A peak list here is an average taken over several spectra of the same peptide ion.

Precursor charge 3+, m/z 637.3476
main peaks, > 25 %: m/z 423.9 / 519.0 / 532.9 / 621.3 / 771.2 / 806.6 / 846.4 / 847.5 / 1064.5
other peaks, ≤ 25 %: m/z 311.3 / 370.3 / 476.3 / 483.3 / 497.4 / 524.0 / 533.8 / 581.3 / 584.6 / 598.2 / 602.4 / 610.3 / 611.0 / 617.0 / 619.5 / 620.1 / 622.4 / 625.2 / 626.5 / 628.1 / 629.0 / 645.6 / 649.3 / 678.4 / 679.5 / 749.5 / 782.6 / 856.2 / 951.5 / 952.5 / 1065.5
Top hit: AGAVAPFTHVIPAGPVYSR - 99%
Modified residues: none
Molecular formula: C89H136N24O23
Monoisotopic mass: 1909.0210 Da
Share of listed intensity explained: 80%
Bonds covered: 9 of 18
Source protein: Ribosome assembly factor mrt4 (mrt4, Q9USZ6)
Organism: Schizosaccharomyces pombe
Stretches of unproven order: A1-A3, P6-F7, T8-V10, P15-R19
Assignments: 311.3 (y5 2+), 370.3 (b5), 423.9 (y8 2+), 476.3 (b10 2+), 532.9 (b11 2+), 581.3 (b12 2+), 617.0 (b13 2+), 621.3 (y5), 622.4 (y5 iso1), 645.6 (b14 2+), 649.3 (y12 2+), 678.4 (y6), 679.5 (y6 iso1), 749.5 (y7), 771.2 (y14 2+), 806.6 (y15 2+), 846.4 (y8), 847.5 (y8 iso1), 856.2 (y16 2+), 951.5 (b10), 952.5 (b10 iso1), 1064.5 (b11), 1065.5 (b11 iso1)

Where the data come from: Sample organism: Schizosaccharomyces pombe. Dissociation method: CID. The fragment scans are low resolution (about ±0.5 m/z).